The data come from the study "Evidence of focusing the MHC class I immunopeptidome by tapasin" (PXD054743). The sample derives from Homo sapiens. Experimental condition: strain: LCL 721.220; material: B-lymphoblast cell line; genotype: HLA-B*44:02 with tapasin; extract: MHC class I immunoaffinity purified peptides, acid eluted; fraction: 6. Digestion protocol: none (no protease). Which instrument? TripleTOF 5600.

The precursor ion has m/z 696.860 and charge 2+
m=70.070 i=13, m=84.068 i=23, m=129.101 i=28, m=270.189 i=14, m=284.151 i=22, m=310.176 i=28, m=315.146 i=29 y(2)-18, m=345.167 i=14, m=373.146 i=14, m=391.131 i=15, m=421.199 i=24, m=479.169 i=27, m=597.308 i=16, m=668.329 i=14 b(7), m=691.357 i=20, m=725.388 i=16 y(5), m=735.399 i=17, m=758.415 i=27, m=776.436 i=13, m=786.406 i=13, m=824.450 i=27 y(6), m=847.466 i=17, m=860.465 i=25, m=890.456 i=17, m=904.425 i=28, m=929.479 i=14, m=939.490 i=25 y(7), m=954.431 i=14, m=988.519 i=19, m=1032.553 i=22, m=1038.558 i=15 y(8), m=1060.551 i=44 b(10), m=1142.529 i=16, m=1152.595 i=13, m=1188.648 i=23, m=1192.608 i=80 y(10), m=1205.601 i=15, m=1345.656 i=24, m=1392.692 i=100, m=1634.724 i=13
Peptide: AEGPVDVRHVQW
ID confidence: 0.99
Mods: none | Formula: C62H93N19O18 | Backbone bonds with an ion: 6 of 11 | Protein's organism: Homo sapiens | Observed mass: 1391.705 Da | Order not fixed by the main ion series: A1-E2, G3-P4, R8-V10, Q11-W12